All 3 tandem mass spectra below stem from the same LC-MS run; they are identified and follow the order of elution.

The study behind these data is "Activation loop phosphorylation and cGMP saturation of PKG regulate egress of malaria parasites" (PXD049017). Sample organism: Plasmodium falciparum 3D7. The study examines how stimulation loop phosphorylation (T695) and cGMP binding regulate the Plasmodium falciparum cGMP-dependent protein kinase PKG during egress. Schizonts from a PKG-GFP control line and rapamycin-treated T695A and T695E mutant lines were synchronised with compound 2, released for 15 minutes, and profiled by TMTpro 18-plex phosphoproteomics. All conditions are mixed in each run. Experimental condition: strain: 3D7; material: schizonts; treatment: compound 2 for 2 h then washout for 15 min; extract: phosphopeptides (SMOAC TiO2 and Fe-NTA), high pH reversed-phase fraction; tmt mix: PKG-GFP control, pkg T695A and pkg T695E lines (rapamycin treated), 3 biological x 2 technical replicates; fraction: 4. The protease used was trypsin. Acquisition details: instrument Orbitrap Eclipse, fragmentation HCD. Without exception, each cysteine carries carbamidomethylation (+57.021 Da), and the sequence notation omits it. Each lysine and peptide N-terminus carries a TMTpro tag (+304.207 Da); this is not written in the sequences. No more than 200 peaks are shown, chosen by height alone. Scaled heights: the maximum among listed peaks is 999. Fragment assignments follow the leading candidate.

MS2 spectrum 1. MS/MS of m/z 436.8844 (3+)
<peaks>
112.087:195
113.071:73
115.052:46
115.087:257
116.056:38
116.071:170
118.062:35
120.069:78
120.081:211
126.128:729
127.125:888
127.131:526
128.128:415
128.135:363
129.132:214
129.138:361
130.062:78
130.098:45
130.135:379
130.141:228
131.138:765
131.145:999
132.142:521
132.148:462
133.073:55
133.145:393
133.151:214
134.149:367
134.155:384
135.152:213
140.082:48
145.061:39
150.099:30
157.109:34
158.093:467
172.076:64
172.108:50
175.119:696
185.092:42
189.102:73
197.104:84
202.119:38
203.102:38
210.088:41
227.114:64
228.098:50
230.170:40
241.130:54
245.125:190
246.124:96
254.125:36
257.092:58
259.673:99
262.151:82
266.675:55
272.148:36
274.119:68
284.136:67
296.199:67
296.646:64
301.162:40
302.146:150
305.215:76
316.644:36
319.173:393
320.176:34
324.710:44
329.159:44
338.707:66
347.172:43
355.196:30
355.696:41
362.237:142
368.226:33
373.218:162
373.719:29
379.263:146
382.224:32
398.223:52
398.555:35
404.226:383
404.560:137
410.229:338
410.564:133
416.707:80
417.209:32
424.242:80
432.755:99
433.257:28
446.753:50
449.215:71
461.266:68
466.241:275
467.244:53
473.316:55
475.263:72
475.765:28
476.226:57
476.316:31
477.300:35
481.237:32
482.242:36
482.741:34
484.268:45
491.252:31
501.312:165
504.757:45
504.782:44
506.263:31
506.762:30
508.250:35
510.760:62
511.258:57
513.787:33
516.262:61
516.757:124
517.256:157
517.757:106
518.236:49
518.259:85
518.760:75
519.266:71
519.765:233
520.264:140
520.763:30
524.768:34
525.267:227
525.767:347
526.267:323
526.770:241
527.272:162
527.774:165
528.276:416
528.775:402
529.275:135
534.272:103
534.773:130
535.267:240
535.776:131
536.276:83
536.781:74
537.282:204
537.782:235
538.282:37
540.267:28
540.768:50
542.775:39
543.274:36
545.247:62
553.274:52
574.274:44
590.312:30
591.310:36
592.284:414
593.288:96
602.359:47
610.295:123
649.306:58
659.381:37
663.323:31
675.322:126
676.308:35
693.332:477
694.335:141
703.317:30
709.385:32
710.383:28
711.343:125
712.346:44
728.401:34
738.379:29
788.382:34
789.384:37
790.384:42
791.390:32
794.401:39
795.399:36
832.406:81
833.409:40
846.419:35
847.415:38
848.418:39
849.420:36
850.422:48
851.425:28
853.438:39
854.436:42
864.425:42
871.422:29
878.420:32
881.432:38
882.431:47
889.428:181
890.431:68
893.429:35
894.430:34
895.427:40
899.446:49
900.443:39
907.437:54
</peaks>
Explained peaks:
y1: 175.119
y2: 262.151
y3: 319.173
y4: 466.241
b1: 362.237
b2²⁺: 259.673
b4²⁺: 338.707
y1-H2O: 157.109
y1-NH3: 158.093
y2-NH3: 245.125
y3-H2O: 301.162
y3-NH3: 302.146
y4-NH3: 449.215
y5-H3PO4: 535.267
y6-H3PO4: 592.284
y6-H3PO4²⁺: 296.646
y7-H3PO4: 693.332
y7-H3PO4²⁺: 347.172
b2-NH3: 501.312
b3-NH3: 602.359
b4-NH3: 659.381
b5-H3PO4²⁺: 373.218
b6-H3PO4²⁺: 446.753
b7-H3PO4²⁺: 475.263
prec-H3PO4³⁺: 404.226
internal GS: 145.061
R-NH3 immonium: 112.087
F immonium: 120.081
tag ion: 305.215
tag reporter: 126.128
tag reporter: 127.125
tag reporter: 127.131
tag reporter: 128.128
tag reporter: 128.135
tag reporter: 129.132
tag reporter: 129.138
tag reporter: 130.135
tag reporter: 130.141
tag reporter: 131.138
tag reporter: 131.145
tag reporter: 132.142
tag reporter: 132.148
tag reporter: 133.145
tag reporter: 133.151
tag reporter: 134.149
tag reporter: 134.155
tag reporter: 135.152
y3 isotope: 320.176
b5-H3PO4²⁺ isotope: 373.719
prec-H3PO4³⁺ isotope: 404.560
y4 isotope: 467.244
b7-H3PO4²⁺ isotope: 475.765
y6-H3PO4 isotope: 593.288
y7-H3PO4 isotope: 694.335
Interpretation: GRTGS(+79.97)FGSR (90%); else GRT(+79.97)GSFGSR (5%)
Taxon: Plasmodium falciparum; Precursor neutral mass: 1307.631 Da

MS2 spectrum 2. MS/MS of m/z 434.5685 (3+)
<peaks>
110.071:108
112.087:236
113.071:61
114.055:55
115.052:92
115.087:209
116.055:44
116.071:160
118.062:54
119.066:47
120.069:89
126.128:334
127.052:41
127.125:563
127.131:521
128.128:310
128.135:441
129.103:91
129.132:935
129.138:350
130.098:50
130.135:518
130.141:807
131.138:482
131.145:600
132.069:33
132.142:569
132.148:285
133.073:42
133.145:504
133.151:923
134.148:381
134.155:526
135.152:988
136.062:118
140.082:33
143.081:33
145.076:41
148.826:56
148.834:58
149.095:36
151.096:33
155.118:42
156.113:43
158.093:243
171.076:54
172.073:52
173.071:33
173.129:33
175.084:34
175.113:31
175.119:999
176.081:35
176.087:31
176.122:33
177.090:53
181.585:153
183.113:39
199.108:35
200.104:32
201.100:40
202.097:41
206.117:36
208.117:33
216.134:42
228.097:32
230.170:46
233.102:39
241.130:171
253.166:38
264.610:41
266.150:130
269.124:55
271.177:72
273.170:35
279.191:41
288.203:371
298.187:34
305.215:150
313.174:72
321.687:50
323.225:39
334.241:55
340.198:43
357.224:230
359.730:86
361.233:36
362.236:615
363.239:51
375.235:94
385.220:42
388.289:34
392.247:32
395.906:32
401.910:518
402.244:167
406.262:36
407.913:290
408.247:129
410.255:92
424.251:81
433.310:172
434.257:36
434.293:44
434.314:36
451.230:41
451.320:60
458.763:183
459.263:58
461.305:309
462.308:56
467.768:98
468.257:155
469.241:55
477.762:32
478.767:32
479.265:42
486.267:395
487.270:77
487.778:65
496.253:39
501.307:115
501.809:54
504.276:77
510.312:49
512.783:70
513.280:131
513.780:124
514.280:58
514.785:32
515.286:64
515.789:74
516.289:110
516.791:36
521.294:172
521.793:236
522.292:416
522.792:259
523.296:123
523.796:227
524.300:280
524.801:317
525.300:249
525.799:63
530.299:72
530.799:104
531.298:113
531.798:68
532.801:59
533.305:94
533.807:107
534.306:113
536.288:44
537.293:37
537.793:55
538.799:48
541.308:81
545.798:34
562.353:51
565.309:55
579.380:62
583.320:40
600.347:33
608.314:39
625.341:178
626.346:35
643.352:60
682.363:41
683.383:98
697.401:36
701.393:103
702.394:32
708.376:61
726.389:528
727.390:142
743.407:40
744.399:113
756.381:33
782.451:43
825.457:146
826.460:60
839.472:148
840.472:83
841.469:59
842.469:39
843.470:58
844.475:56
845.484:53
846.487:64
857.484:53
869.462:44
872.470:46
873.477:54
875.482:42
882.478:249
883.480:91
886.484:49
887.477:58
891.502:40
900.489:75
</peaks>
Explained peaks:
y1: 175.119
y2: 288.203
b1: 362.236
b2: 461.305
b3: 562.353
b4²⁺: 359.730
b5²⁺: 424.251
y1-NH3: 158.093
y2-NH3: 271.177
y3-H3PO4: 357.224
y4-H3PO4: 486.267
y5-H3PO4²⁺: 321.687
b6-H3PO4²⁺: 458.763
a1: 334.241
prec-H3PO4³⁺: 401.910
R-NH3 immonium: 112.087
tag ion: 305.215
tag reporter: 126.128
tag reporter: 127.125
tag reporter: 127.131
tag reporter: 128.128
tag reporter: 128.135
tag reporter: 129.132
tag reporter: 129.138
tag reporter: 130.135
tag reporter: 130.141
tag reporter: 131.138
tag reporter: 131.145
tag reporter: 132.142
tag reporter: 132.148
tag reporter: 133.145
tag reporter: 133.151
tag reporter: 134.148
tag reporter: 134.155
tag reporter: 135.152
y1 isotope: 176.122
b1 isotope: 363.239
prec-H3PO4³⁺ isotope: 402.244
b6-H3PO4²⁺ isotope: 459.263
b2 isotope: 462.308
y4-H3PO4 isotope: 487.270
Interpretation: GVTRES(+79.97)LR (98%)
Taxon: Plasmodium falciparum; Precursor neutral mass: 1300.684 Da

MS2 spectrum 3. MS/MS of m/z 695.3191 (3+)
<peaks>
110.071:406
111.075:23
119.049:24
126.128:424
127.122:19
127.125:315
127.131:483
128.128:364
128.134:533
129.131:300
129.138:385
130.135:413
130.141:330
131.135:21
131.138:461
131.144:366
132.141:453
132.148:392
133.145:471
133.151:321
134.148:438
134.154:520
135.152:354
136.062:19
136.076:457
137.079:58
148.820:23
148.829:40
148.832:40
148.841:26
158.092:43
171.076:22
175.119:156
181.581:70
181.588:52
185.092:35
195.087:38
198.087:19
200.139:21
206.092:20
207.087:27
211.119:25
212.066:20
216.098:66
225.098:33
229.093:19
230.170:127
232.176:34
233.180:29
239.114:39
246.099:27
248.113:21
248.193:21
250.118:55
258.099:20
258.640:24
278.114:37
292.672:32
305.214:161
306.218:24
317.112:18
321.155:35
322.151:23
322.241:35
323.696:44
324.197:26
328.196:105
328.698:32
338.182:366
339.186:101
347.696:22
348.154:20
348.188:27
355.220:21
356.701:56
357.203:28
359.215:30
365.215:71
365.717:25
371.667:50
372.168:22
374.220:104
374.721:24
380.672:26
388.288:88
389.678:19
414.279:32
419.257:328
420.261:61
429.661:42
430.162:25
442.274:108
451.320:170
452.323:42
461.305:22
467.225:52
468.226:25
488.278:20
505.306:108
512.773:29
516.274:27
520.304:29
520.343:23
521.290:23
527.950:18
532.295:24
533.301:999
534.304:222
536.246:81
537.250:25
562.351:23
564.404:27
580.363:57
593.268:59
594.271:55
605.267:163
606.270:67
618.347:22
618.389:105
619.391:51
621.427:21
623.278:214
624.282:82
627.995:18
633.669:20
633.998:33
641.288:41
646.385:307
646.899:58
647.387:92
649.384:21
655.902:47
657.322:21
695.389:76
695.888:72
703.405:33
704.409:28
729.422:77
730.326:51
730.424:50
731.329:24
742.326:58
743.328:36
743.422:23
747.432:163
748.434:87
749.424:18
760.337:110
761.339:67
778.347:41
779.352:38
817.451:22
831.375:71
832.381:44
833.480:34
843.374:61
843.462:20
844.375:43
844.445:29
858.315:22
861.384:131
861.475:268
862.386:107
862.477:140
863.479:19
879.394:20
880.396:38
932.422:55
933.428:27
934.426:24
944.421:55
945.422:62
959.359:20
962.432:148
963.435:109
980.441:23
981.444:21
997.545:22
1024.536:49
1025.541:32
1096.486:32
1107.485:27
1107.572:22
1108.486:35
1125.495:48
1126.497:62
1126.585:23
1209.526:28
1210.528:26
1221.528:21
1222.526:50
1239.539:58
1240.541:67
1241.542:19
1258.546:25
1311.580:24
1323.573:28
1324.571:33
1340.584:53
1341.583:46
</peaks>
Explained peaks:
y1: 175.119
y2: 338.182
y3: 467.225
y6: 858.315
y6²⁺: 429.661
y7: 959.359
b1: 419.257
b2: 533.301
b3: 646.385
b4: 747.432
b5: 861.475
b6: 1024.536
y1-NH3: 158.092
y2-NH3: 321.155
y4-H3PO4: 536.246
y5-H3PO4: 623.278
y6-H3PO4: 760.337
y6-H3PO4²⁺: 380.672
y7-H3PO4: 861.384
y8-H3PO4: 962.432
y9-H3PO4: 1125.495
y10-H3PO4: 1239.539
y11-H3PO4: 1340.584
b2-NH3: 516.274
b4-H2O: 729.422
b5-H2O: 843.462
b5-NH3: 844.445
b7-H2O: 1107.572
a2: 505.306
a3: 618.389
a5: 833.480
internal TN-H2O: 198.087
internal HS-H2O: 207.087
internal TH-CO: 211.119
internal TN: 216.098
internal HS: 225.098
internal TH: 239.114
internal NY-CO: 250.118
internal NY: 278.114
H immonium: 110.071
Y immonium: 136.076
tag ion: 305.214
tag reporter: 126.128
tag reporter: 127.122
tag reporter: 127.125
tag reporter: 127.131
tag reporter: 128.128
tag reporter: 128.134
tag reporter: 129.131
tag reporter: 129.138
tag reporter: 130.135
tag reporter: 130.141
tag reporter: 131.135
tag reporter: 131.138
tag reporter: 131.144
tag reporter: 132.141
tag reporter: 132.148
tag reporter: 133.145
tag reporter: 133.151
tag reporter: 134.148
tag reporter: 134.154
tag reporter: 135.152
H immonium isotope: 111.075
Y immonium isotope: 137.079
tag ion isotope: 306.218
y2 isotope: 339.186
b1 isotope: 420.261
y6²⁺ isotope: 430.162
y3 isotope: 468.226
b2 isotope: 534.304
y4-H3PO4 isotope: 537.250
a3 isotope: 619.391
y5-H3PO4 isotope: 624.282
b3 isotope: 647.387
b4-H2O isotope: 730.424
b4 isotope: 748.434
y6-H3PO4 isotope: 761.339
y7-H3PO4 isotope: 862.386
b5 isotope: 862.477
b5 2nd isotope: 863.479
y8-H3PO4 isotope: 963.435
b6 isotope: 1025.541
y9-H3PO4 isotope: 1126.497
y10-H3PO4 isotope: 1240.541
y10-H3PO4 2nd isotope: 1241.542
y11-H3PO4 isotope: 1341.583
Interpretation: NNLTNYTTHSS(+79.97)EYR (85%); else NNLTNYTTHS(+79.97)SEYR (15%)
Taxon: Plasmodium falciparum; Precursor neutral mass: 2082.935 Da